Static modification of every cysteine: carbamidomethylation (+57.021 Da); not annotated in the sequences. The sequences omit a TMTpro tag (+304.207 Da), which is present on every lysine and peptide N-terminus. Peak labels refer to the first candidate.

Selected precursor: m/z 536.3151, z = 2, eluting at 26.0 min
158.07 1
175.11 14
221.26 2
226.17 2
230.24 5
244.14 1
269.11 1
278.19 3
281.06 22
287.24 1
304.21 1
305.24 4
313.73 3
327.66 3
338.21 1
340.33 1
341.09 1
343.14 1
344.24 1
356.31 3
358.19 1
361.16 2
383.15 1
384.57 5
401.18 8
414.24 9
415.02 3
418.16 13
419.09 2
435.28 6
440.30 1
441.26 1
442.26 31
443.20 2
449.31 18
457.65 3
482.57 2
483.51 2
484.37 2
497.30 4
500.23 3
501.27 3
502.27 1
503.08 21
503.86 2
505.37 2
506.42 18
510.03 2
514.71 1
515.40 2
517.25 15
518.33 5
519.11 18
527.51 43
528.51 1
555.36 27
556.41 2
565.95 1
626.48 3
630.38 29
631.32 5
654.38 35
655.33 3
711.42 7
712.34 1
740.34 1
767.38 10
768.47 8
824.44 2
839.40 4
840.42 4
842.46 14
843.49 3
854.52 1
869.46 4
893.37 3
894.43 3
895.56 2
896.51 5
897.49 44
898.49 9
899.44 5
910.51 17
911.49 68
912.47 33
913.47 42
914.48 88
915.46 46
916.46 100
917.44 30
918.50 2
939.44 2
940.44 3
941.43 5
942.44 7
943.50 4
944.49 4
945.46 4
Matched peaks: 175.11 -> y1, 361.16 -> y3, 418.16 -> y4, 517.25 -> y5, 630.38 -> y6, 442.26 -> b1, 555.36 -> b2, 654.38 -> b3, 711.42 -> b4, 768.47 -> b5, 897.49 -> b6, 449.31 -> b6²⁺, 401.18 -> y4-NH3, 500.23 -> y5-NH3, 414.24 -> a1, 626.48 -> a3, 869.46 -> a6, 527.51 -> p-H2O²⁺, 419.09 -> y4 isotope, 443.20 -> b1 isotope, 518.33 -> y5 isotope, 556.41 -> b2 isotope, 631.32 -> y6 isotope, 655.33 -> b3 isotope, 712.34 -> b4 isotope, 898.49 -> b6 isotope
Call: HLVGGER (99%)
Theoretical neutral mass: 1070.6157 Da
Precursor error: -0.1 ppm
Explained intensity: 34%
Backbone bonds with an ion: 6 of 6
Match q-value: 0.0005
Observed mass: 1070.616 Da

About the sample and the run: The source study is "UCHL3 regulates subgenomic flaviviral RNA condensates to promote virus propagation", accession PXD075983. Organism of origin: Homo sapiens. Experimental condition: strain: HEK293; material: streptavidin pulldown of cell lysate; extract: biotinylated proteins (BASU proximity labelling, streptavidin enrichment); mixed conditions: ZIKV sfRNA-BoxB or control RNA motif, Zika virus or mock infection. The protease used was trypsin. Acquisition: CID on Q Exactive HF. Fragment tolerance: 0.5 m/z.